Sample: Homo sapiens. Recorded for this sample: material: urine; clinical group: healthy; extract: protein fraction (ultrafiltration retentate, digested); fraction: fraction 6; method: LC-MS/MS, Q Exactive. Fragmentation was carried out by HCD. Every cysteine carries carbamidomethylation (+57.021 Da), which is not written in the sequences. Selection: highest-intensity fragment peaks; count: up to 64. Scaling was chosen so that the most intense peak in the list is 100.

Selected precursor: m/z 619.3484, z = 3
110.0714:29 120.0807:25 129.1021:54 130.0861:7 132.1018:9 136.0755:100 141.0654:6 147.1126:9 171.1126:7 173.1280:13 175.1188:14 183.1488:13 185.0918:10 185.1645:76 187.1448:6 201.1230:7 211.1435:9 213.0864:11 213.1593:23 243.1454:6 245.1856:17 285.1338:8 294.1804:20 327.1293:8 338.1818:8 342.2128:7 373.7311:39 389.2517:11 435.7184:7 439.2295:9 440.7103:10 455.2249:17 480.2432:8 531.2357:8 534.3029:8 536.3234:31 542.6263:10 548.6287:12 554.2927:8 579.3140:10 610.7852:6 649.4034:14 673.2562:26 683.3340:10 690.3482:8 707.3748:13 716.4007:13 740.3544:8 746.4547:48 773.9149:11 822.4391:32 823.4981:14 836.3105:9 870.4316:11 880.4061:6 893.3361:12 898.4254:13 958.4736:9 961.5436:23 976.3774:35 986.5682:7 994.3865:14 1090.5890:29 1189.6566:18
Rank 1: LVPDGGKVEGGTPLFTLR
Match probability: 0.99
Other contenders: none found
Molecular formula: C84H138N22O25 | Calculated monoisotopic mass: 1855.0203 Da | Mass error: +1.6 ppm | Protein match: Dihydrolipoyllysine-residue succinyltransferase component of 2-oxoglutarate dehydrogenase complex, mitochondrial (DLST, P36957) | Position in protein: 127-144
Identified fragments: 120.0807 = imm(F); 175.1188 = y1; 185.1645 = a2; 213.1593 = b2; 243.1454 = internal-GGK; 327.1293 = internal-PDGG; 342.2128 = internal-GGKV; 373.7311 = y6++; 389.2517 = y3; 455.2249 = internal-PDGGK; 536.3234 = y4; 548.6287 = y16+++; 554.2927 = internal-PDGGKV; 649.4034 = y5; 716.4007 = y14++; 746.4547 = y6; 773.9149 = y15++; 822.4391 = y16++; 961.5436 = y9; 1090.5890 = y10; 1189.6566 = y11